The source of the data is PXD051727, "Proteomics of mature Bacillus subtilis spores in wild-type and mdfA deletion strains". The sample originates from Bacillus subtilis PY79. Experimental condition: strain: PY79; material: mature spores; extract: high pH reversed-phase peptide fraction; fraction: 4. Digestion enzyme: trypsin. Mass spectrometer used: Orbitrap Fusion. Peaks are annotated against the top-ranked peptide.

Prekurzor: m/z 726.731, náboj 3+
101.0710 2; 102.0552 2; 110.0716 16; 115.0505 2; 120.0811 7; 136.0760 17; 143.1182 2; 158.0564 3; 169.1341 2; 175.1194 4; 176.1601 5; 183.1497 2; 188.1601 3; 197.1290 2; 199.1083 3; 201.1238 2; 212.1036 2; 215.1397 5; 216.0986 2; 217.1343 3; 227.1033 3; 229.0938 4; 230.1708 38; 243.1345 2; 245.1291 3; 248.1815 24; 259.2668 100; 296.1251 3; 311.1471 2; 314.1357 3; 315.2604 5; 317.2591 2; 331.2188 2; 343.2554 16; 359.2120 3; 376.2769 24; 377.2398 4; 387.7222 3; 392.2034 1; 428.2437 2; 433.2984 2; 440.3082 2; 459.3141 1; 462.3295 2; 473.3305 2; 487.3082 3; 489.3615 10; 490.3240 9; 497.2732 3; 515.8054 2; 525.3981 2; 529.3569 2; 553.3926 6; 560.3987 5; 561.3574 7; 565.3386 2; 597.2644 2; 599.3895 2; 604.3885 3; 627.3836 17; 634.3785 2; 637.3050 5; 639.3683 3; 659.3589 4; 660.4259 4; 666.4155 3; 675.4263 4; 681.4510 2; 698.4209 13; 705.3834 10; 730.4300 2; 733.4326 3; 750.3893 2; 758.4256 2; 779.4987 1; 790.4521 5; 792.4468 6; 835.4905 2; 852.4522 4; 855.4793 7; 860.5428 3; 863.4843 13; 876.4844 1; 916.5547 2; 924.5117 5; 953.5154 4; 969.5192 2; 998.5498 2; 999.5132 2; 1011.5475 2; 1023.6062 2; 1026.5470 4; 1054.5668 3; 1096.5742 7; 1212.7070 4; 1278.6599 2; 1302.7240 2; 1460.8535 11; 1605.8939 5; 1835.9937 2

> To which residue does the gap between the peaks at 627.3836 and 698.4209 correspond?
The gap equals 71.0373 and corresponds to alanine (A), which has a residue mass of 71.0371.

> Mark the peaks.
376.2769 -> y1 +K[TMT6plex], 489.3615 -> y2 +L, 560.3987 -> y3 +A, 675.4263 -> y4 +D, 790.4521 -> y5 +D, 953.5154 -> y6 +Y, 1054.5668 -> y7 +T, 377.2398 -> b1 +[TMT6plex]-F, 490.3240 -> b2 +I, 627.3836 -> b3 +H, 698.4209 -> b4 +A, 924.5117 -> b6 +PE, 1011.5475 -> b7 +S, 497.2732 -> b7-H2O++, 462.3295 -> a2, 599.3895 -> a3, 296.1251 -> internal-PES-H2O, 314.1357 -> internal-PES, 102.0552 -> imm E, 110.0716 -> imm H, 120.0811 -> imm F, 136.0760 -> imm Y, 230.1708 -> intact tag

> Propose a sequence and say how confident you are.
[TMT6plex]-FIHAPESLTYDDALK[TMT6plex], probability 0.99